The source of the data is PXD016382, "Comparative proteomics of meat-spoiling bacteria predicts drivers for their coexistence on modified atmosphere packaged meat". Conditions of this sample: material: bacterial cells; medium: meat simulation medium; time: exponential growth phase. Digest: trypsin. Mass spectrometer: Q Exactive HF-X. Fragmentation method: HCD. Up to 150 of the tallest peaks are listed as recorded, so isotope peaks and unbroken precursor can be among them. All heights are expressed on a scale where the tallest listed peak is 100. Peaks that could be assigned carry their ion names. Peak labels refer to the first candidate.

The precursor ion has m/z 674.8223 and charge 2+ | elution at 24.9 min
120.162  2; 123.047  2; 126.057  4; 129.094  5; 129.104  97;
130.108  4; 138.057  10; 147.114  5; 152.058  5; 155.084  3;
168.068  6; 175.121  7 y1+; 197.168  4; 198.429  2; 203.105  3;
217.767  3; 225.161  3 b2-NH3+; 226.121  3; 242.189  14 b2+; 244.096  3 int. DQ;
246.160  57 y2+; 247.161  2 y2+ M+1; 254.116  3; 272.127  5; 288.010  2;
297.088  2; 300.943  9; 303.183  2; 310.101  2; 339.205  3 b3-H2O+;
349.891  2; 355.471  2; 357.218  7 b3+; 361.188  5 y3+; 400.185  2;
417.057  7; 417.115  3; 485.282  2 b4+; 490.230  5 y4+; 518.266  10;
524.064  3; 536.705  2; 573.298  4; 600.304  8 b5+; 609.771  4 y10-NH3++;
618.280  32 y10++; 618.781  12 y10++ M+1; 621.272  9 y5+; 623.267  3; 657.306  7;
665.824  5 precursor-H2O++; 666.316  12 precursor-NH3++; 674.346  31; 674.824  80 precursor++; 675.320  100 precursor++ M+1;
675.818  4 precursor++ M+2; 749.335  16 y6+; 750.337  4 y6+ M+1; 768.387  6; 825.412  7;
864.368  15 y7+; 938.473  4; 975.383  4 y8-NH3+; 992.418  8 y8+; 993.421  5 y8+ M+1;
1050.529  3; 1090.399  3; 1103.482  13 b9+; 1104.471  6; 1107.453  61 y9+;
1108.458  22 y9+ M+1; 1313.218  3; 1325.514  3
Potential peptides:
1. LKDQDQMEDAR [0.99]
Modified residues: none | Monoisotopic mass: 1347.6089 Da | Precursor error: +15.7 ppm | Explained intensity: 64% | Bonds covered: 10 of 10 | Organism: Carnobacterium maltaromaticum | Observed mass: 1347.630 Da | Order not fixed by the main ion series: none